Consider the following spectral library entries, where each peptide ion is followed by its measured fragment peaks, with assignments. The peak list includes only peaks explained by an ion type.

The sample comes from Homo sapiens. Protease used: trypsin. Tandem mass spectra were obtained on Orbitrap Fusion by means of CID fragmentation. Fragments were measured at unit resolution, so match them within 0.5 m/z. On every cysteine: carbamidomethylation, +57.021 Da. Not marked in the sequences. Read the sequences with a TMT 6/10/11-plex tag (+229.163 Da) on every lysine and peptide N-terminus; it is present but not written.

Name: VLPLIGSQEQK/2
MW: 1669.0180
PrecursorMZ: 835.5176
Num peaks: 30
301.26 126 a1
329.35 322 b1
376.28 83 y1
414.32 65 a2
442.36 350 b2
487.43 47 y2-NH3
504.44 137 y2
505.36 51 y2 13C
614.94 119 y9^2
633.38 83 y3
652.50 145 b4
765.56 303 b5
766.69 50 b5 13C
804.58 69 b6-H2O
822.53 80 b6
826.75 188 parent-H2O^2
848.45 88 y5
905.55 460 y6
906.72 111 y6 13C
909.65 50 b7
1018.63 168 y7
1019.60 94 y7 13C
1037.66 52 b8
1166.74 106 b9
1167.79 49 b9 13C
1228.74 999 y9
1229.79 453 y9 13C
1294.78 53 b10
1341.80 216 y10
1342.91 136 y10 13C
Estimated confidence: 99%

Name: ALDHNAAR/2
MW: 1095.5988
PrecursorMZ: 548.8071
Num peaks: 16
175.09 46 y1
301.21 39 b1
390.81 100 b5^2
426.42 148 b6^2
431.34 35 y4
529.33 999 b3
539.77 316 parent-H2O^2
568.31 920 y5
569.28 340 y5 13C
683.36 40 y6
684.37 21 y6 13C
780.48 31 b5
796.44 47 y7
851.41 49 b6
922.52 133 b7
923.52 78 b7 13C
Estimated confidence: 98%

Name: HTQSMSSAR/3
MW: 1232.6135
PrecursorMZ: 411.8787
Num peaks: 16
175.07 20 y1
298.73 256 b3^2
333.22 267 y3
342.21 230 b4^2
367.21 139 b1
368.21 33 b1 13C
398.73 141 b5-H2O^2
405.99 999 parent-H2O^3
420.21 286 y4
421.22 25 y4 13C
468.27 75 b2
551.27 118 y5
552.24 37 y5 13C
596.33 30 b3
638.27 377 y6
639.35 80 y6 13C
Estimated confidence: 99%

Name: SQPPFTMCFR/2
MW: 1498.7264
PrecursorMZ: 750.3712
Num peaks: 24
289.27 40 a1
317.20 184 b1
417.30 169 a2
427.35 97 b2-H2O
445.31 482 b2
446.31 42 b2 13C
613.19 48 y4
714.34 66 y5
741.28 230 parent-H2O^2
786.48 89 b5
887.50 97 b6
958.51 162 y7
959.49 80 y7 13C
1018.58 158 b7
1019.64 41 b7 13C
1037.48 40 y8-H2O
1038.60 74 y8-NH3
1055.54 999 y8
1056.58 533 y8 13C
1178.60 63 b8
1183.62 125 y9
1184.56 69 y9 13C
1325.70 78 b9
1326.64 40 b9 13C
Estimated confidence: 99%